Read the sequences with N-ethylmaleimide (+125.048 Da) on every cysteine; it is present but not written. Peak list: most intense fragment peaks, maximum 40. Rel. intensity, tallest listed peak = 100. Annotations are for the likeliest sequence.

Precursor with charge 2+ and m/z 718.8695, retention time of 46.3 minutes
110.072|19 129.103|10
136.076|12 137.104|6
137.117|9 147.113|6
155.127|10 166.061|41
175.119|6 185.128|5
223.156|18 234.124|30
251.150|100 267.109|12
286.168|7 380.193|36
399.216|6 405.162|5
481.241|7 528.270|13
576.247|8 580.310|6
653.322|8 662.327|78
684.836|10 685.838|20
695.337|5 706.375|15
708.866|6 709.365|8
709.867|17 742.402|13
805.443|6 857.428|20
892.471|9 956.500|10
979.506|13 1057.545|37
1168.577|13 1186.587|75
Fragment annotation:
  155.127 y1 +K[+8.0142]
  286.168 y2 +M
  528.270 y4 +NQ
  742.402 y6 +TI
  857.428 y7 +D
  956.500 y8 +V
  1057.545 y9 +T
  1186.587 y10 +E
  662.327 y11^2 +H
  251.150 b2 +IH
  380.193 b3 +E
  481.241 b4 +T
  580.310 b5 +V
  695.337 b6 +D
  137.117 y1-H2O
  1168.577 y10-H2O
  653.322 y11-H2O^2
  223.156 a2
  709.867 parent-H2O^2
  267.109 int HE
  110.072 immonium H
Assignment: IHETVDTINQMK[+8.0142] - 99%
Mods: a heavy SILAC label on K12; Bond coverage: 9 of 11; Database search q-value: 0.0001; Source protein: Brahma-associated protein of 60 kDa (Bap60, Q9VYG2); Protein positions: 424-435; Organism: Drosophila melanogaster; Order not shown by the fragments: T7-I8, N9-Q10

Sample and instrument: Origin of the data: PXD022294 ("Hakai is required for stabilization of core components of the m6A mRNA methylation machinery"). Sampled organism(s): Drosophila melanogaster. S2R+ cells depleted by dsRNA over 6 days, MG132 for 6 h before RIPA lysis; SILAC heavy/light lysates mixed 1:1, in-gel trypsin digestion, C18 StageTips; LC-MS/MS on Q Exactive Plus, MaxQuant quantification. Sample details: strain: S2R+; material: cells; silac mix: Hakai knockdown (heavy) vs lacZ control knockdown (light), forward. Digest: trypsin. The peptide ions were fragmented by HCD; the mass spectrometer was Q Exactive Plus.